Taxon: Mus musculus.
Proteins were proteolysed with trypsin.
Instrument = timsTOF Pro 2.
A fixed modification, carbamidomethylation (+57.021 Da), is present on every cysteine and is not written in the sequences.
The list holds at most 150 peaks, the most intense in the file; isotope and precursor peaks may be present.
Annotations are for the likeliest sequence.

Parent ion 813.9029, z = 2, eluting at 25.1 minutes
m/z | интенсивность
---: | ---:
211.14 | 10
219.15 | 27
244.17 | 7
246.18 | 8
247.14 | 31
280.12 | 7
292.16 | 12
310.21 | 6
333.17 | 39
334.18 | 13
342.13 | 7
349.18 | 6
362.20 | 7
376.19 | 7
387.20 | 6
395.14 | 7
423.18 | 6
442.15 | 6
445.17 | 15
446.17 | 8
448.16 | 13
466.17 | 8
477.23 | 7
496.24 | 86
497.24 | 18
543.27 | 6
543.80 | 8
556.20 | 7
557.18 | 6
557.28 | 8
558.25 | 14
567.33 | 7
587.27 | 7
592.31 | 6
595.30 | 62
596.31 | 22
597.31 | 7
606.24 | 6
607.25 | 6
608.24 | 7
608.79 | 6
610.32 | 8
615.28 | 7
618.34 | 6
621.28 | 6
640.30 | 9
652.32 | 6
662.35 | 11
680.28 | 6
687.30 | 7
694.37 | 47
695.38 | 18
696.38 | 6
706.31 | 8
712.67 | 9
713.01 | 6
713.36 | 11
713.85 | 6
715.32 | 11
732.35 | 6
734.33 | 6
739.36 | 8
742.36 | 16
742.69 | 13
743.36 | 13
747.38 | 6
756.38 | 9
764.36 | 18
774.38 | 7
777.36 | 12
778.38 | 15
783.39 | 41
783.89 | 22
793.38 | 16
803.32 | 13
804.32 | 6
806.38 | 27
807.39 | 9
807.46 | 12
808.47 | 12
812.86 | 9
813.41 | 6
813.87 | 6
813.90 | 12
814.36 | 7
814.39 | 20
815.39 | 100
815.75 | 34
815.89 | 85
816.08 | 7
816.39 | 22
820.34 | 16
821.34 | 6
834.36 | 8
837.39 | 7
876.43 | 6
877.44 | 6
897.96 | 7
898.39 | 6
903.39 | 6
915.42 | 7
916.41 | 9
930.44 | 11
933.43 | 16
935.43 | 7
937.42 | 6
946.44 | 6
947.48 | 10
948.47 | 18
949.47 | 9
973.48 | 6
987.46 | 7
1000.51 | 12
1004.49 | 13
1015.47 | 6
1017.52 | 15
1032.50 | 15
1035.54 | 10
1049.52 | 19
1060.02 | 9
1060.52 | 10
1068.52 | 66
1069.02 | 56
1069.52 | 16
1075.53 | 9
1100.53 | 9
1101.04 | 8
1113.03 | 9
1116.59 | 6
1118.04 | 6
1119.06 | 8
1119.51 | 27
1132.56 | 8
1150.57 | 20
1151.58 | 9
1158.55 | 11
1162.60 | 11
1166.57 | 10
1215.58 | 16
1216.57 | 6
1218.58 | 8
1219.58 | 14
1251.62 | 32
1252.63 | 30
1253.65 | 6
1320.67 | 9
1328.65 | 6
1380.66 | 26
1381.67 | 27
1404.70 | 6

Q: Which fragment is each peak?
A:
mz,ion
333.17,y3 +KGE
496.24,y4 +Y
595.30,y5 +V
694.37,y6 +V
807.46,y7 +I
1035.54,y9 +NN
1150.57,y10 +D
1251.62,y11 +T
1380.66,y12 +E
764.36,y13 2+ +F
247.14,b2 +VF
376.19,b3 +E
477.23,b4 +T
706.31,b6 +DN
820.34,b7 +N
933.43,b8 +I
1032.50,b9 +V
1017.52,y9-H2O
1132.56,y10-H2O
803.32,b7-NH3
915.42,b8-H2O
916.41,b8-NH3
1015.47,b9-NH3
1404.70,b12-H2O
219.15,a2
813.90,prec 2+
445.17,internal TDNN
334.18,y3 isotope
446.17,internal TDNN isotope
497.24,y4 isotope
596.31,y5 isotope
597.31,y5 2nd isotope
695.38,y6 isotope
696.38,y6 2nd isotope
804.32,b7-NH3 isotope
808.47,y7 isotope
821.34,b7 isotope
1151.58,y10 isotope
1252.63,y11 isotope
1381.67,y12 isotope

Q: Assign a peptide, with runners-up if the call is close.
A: VFETDNNIVVYKGE
Estimated confidence: 99%
Also possible: none in contention

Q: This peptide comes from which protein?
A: 6-pyruvoyl tetrahydrobiopterin synthase (Pts, Q9R1Z7), residues 131 to 144.